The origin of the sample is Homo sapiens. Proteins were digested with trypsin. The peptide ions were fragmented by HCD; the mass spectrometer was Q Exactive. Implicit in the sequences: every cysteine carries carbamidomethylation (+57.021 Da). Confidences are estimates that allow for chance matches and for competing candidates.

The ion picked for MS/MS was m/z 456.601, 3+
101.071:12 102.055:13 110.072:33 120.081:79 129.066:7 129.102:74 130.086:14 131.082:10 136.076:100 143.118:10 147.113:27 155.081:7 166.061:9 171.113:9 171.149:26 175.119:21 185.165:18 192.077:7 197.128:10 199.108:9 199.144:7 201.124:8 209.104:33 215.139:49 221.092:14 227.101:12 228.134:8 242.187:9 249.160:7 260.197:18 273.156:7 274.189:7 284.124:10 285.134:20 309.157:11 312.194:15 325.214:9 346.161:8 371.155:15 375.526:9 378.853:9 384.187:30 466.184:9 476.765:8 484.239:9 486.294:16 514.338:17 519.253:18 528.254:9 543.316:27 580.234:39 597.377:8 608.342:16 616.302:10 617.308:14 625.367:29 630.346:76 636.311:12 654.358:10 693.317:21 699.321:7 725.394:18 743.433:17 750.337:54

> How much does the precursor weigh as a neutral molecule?
The neutral mass is 1366.781 Da, from (m/z − 1.00728) × 3.

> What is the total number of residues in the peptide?
The peptide is 13 residues long.

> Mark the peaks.
y6 630.346; y1-18 129.102; PTGQ internal 384.187; b6 625.367; y1 147.113; y5 543.316; y2 260.197; y7 743.433; y4 486.294; b6-17 608.342; SGPE internal 371.155; LPT internal 312.194; y1-17 130.086; immonium E 102.055; immonium Q 101.071; GPE internal 284.124; b2 242.187; a6 597.377; b5^2+ 249.160

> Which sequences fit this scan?
- KLPTGQISGPEIK 99%